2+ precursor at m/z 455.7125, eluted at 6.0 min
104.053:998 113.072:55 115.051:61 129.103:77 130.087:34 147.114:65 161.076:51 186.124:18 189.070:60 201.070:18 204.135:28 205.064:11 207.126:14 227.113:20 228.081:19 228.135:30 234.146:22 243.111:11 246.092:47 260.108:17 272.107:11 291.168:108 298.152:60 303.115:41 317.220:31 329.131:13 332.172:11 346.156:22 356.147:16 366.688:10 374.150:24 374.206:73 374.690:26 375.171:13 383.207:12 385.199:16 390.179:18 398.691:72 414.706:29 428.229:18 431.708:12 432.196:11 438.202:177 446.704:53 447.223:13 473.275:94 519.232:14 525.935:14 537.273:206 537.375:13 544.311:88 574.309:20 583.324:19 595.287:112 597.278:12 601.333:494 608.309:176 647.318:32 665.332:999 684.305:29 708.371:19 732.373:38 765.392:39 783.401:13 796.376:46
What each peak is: y1 +K = 147.11, y2 +S = 234.15, y3 +G = 291.17, y4 +M(+15.99) = 438.20, y5 +V = 537.27, y6 +A = 608.31, y7 +G = 665.33, y8 +M = 796.38, y8²⁺ = 398.69, b2 +GG = 115.05, b3 +M = 246.09, b4 +G = 303.12, b5 +A = 374.15, y1-H2O = 129.10, y1-NH3 = 130.09, y4-CH4SO = 374.21, y5-CH4SO = 473.28, y6-CH4SO = 544.31, y7-CH4SO = 601.33, y7-H2O = 647.32, y8-CH4SO = 732.37, y8-CH4SO²⁺ = 366.69, y8-NH3²⁺ = 390.18, b3-H2O = 228.08, a5 = 346.16, parent-H2O²⁺ = 446.70, GM-CO internal = 161.08, GM internal = 189.07, M(+15.99)G internal = 205.06, GAV internal = 228.14, MGA internal = 260.11, GAVM(+15.99) internal = 375.17, Imm-M = 104.05
Call: GGMGAVM(+15.99)GSK
Posterior probability: 99%
Modifications: oxidation on M7; Theoretical neutral mass: 909.4048 Da; Matched intensity: 85%; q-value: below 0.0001; Species: Acididesulfobacillus acetoxydans; Neutral mass: 909.410 Da; Residues the ladder does not order: none

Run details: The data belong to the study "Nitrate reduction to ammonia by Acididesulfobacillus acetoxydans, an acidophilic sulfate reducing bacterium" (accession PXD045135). Taxon: Acididesulfobacillus acetoxydans. Conditions of this sample: strain: DSM 29876; material: cells; medium: anoxic basal medium with glycerol and yeast extract; time: mid-exponential phase; treatment: sulfate as electron acceptor (20 mM sulfate). Proteins were proteolysed with trypsin. Instrument and fragmentation method: Orbitrap Exploris 480, HCD.